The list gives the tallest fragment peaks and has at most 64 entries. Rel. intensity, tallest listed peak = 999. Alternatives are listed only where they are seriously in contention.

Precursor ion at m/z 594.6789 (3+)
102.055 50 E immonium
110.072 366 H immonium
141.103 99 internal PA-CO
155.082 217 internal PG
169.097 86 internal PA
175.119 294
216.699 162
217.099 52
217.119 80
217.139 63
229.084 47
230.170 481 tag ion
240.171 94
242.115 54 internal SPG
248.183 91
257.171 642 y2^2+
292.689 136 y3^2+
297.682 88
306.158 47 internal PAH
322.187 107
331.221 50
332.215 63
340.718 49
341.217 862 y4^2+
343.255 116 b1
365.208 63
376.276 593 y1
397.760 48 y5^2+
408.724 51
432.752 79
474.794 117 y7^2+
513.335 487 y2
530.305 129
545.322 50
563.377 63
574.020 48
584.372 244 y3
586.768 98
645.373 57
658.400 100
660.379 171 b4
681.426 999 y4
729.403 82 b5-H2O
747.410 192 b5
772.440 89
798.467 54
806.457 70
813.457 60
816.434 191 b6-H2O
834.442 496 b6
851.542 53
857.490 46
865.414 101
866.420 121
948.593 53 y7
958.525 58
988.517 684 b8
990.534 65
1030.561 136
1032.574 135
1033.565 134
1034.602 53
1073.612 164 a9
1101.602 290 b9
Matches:
- [TMT6plex]-ISTESSPGLPAHK[TMT6plex] - 0.99
Mods: a TMT 6/10/11-plex tag on the N-terminus and a TMT 6/10/11-plex tag on K13
Monoisotopic mass: 1781.0089 Da
From protein: Synaptotagmin-like protein 4 (Sytl4, Q8VHQ7)
Position in protein: 485-497
Residues whose order the peaks leave open: S2-E4, P7-G8

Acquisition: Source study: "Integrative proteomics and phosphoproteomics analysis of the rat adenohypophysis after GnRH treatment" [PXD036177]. Organism: Rattus norvegicus. Sample details: material: adenohypophysis; multiplexed conditions: negative control and GnRH (gonadorelin) treated. Protein digestion was performed with trypsin. Acquired on Q Exactive HF with HCD.